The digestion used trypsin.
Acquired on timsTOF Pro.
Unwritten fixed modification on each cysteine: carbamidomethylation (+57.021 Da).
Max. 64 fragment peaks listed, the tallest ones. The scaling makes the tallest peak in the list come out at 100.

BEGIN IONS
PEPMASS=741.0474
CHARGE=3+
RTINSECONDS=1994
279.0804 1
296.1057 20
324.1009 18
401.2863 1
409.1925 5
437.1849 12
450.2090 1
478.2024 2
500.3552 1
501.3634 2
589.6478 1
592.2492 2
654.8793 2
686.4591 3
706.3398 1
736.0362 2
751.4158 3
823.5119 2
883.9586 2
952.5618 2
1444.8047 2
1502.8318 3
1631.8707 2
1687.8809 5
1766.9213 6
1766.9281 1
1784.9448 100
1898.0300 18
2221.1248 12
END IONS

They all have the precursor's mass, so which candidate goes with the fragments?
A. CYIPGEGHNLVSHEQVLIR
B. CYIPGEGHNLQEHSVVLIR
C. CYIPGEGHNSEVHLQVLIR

B, CYIPGEGHNLQEHSVVLIR. Series b and y, matched ions: 9 for A, 12 for B and 9 for C.

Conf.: 99%
Annotated peaks: 1784.9448: y16; 296.1057: a2; 324.1009: b2; 1898.0300: y17; 2221.1248: precursor; 437.1849: b3; 409.1925: a3; 1687.8809: y15; 686.4591: y6; 751.4158: y13(2+); 823.5119: y7; 883.9586: y16-18(2+); 478.2024: internal PGEGH; 592.2492: internal PGEGHN; 952.5618: y8; 1444.8047: y12; 401.2863: y3; 500.3552: y4; 1766.9281: y16-18